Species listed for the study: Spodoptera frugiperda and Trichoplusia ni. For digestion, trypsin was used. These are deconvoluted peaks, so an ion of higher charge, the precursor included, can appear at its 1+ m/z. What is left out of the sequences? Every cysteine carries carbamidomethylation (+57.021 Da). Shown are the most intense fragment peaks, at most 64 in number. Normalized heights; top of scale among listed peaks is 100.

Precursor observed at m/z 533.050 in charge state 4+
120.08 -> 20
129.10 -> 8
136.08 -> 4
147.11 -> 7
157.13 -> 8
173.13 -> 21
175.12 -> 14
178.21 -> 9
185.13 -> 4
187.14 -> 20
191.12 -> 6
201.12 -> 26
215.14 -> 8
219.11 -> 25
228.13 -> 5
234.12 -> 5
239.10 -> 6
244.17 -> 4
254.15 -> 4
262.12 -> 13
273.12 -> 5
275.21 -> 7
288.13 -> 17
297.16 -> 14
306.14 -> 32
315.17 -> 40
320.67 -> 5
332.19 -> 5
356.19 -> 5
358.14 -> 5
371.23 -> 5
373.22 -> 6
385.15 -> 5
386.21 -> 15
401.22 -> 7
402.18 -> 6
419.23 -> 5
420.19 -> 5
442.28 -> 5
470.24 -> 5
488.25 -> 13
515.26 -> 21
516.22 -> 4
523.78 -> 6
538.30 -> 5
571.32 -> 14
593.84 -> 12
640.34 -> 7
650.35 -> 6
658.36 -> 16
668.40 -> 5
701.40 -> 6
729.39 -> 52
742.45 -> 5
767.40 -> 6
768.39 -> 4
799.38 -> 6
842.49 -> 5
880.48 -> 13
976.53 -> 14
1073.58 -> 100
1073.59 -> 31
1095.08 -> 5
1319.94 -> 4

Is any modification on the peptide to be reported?
Yes, namely deamidation on N12.

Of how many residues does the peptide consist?
Length: 20 residues.

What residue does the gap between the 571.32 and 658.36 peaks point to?
The residue mass of serine (S) is 87.03, which matches the gap of 87.04.

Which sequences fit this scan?
RTIAESAITLPN[Deamidated]GLLTSDKK
Est. probability: 90%

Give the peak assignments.
y1	147.11
y2	275.21
y9	976.53
y10	1073.58
y11++	593.84
b4	442.28
b5	571.32
b6	658.36
b7	729.39
b8	842.49
y1-H2O	129.10
b6-H2O	640.34
b6-H2O++	320.67
b7-H2O++	356.19
a7	701.40